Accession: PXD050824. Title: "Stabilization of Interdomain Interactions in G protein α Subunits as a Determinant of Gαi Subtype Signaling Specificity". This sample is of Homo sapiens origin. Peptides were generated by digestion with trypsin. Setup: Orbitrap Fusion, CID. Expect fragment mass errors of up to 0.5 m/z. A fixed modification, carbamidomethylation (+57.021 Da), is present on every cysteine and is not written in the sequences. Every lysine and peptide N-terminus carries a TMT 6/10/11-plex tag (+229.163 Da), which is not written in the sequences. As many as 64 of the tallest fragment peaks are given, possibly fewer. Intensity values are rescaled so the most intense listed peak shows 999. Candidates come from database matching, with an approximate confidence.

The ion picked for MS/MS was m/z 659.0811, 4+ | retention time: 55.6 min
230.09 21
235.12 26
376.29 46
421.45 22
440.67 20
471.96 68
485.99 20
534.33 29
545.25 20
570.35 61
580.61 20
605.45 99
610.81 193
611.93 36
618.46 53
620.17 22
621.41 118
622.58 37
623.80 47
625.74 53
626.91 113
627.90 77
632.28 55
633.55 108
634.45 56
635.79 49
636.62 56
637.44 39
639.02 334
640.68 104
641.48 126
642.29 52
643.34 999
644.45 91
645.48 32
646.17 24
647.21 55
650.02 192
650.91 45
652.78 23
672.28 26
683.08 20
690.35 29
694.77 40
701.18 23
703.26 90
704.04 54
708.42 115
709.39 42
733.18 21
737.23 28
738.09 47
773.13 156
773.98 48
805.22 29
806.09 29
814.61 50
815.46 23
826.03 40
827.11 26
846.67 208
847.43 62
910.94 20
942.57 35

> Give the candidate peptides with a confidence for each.
YRPGYSSSSTSAAM(+15.99)PHSSSAK
Probability: 99%

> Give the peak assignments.
y1: 376.29
y3: 534.33
y4: 621.41
y5: 708.42
y7: 942.57
b4: 703.26
b13²⁺: 773.13
b14²⁺: 846.67
a3: 618.46
y4 isotope: 622.58
y5 isotope: 709.39

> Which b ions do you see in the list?
b4, b13 and b14.

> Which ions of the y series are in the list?
y1, y3, y4, y5 and y7.

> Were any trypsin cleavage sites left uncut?
The peptide contains none.